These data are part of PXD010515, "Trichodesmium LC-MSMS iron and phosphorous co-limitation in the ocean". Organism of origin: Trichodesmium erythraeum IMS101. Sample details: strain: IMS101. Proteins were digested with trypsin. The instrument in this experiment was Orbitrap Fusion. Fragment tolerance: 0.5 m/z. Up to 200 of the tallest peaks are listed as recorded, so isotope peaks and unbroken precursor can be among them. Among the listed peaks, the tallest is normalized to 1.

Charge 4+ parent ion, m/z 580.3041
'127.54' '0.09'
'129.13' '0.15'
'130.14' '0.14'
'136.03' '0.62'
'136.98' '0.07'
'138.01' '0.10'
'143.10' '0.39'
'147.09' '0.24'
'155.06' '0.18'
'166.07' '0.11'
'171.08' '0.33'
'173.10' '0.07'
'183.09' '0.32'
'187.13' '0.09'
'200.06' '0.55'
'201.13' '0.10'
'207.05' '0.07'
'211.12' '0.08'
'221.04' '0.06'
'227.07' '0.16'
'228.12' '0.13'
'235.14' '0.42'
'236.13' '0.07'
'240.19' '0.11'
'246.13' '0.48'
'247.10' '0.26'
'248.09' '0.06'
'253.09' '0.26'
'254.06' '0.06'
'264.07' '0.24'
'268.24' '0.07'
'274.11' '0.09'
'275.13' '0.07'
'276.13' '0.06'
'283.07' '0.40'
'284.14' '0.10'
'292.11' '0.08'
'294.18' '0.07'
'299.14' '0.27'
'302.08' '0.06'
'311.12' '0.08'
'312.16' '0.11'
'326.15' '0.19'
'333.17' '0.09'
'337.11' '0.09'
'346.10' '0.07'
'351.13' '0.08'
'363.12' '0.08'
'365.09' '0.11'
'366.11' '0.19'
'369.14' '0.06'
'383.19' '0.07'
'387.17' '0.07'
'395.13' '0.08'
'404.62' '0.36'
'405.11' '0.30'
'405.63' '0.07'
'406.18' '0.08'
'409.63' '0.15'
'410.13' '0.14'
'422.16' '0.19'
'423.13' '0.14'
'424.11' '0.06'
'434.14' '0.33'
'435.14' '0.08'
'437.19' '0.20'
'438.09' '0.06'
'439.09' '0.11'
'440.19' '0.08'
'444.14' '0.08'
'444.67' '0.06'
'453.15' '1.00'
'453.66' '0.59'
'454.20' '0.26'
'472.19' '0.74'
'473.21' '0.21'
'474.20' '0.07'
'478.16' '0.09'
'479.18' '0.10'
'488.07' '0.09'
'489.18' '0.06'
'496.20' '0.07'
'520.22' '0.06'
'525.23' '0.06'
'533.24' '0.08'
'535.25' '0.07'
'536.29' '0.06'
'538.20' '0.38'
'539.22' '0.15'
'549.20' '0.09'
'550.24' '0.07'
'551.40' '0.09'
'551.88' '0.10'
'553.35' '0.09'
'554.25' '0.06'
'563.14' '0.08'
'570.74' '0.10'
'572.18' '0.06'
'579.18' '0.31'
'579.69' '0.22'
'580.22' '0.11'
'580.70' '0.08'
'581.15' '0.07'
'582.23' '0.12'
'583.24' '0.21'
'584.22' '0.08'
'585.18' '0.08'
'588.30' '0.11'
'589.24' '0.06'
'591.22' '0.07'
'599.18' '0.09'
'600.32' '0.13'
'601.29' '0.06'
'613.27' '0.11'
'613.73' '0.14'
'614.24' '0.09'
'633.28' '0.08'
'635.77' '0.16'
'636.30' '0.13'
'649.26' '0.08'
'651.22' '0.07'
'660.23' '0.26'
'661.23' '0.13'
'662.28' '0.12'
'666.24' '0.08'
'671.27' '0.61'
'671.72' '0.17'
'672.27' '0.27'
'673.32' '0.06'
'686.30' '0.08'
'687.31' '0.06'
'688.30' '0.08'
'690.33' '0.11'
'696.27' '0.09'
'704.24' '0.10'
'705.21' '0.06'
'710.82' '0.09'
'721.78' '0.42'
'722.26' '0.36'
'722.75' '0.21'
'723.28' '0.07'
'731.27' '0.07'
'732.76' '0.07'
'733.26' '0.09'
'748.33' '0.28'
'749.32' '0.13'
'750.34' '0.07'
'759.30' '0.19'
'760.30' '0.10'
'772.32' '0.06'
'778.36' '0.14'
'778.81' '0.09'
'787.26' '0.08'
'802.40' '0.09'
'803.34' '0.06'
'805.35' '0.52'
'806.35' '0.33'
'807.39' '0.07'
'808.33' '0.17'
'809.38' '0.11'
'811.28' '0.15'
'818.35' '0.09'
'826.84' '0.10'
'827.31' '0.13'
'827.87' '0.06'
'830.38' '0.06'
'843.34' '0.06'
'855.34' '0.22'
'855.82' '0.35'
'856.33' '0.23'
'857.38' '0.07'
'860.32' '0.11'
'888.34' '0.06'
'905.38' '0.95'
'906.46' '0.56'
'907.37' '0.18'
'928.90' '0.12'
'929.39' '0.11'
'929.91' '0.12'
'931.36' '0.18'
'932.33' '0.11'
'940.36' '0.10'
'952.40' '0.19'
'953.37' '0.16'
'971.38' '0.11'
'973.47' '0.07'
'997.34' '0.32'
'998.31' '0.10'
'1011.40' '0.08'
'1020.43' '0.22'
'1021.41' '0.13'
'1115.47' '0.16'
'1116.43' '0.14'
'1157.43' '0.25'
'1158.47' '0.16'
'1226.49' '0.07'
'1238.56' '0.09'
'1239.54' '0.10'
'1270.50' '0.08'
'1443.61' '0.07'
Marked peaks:
| m/z | ion |
|---|---|
| 147.09 | y1 +K |
| 246.13 | y2 +V |
| 472.19 | y4 +PE |
| 600.32 | y5 +Q |
| 671.27 | y6 +A |
| 808.33 | y7 +H |
| 404.62 | y7^2+ |
| 905.38 | y8 +P |
| 453.15 | y8^2+ |
| 1020.43 | y9 +D |
| 1157.43 | y10 +H |
| 1270.50 | y11 +L |
| 635.77 | y11^2+ |
| 721.78 | y13^2+ +TA |
| 778.36 | y14^2+ +I |
| 826.84 | y15^2+ +P |
| 855.82 | y16^2+ +G |
| 928.90 | y17^2+ +F |
| 171.08 | b2 +VA |
| 299.14 | b3 +Q |
| 666.24 | b6 +YFG |
| 583.24 | y5-NH3 |
| 888.34 | y8-NH3 |
| 444.14 | b4-H2O |
| 591.22 | b5-H2O |
| 143.10 | a2 |
| 136.03 | immonium Y |
| 473.21 | y4 isotope |
| 584.22 | y5-NH3 isotope |
| 601.29 | y5 isotope |
| 809.38 | y7 isotope |
| 906.46 | y8 isotope |
| 1021.41 | y9 isotope |
| 1158.47 | y10 isotope |
Candidates, best first:
  VAQYFGPITALHDPHAQPEVK	99%
Modified residues: none; Monoisotopic mass: 2317.1855 Da; Precursor error: +0.8 ppm; Species: Trichodesmium erythraeum; Measured neutral mass: 2317.187 Da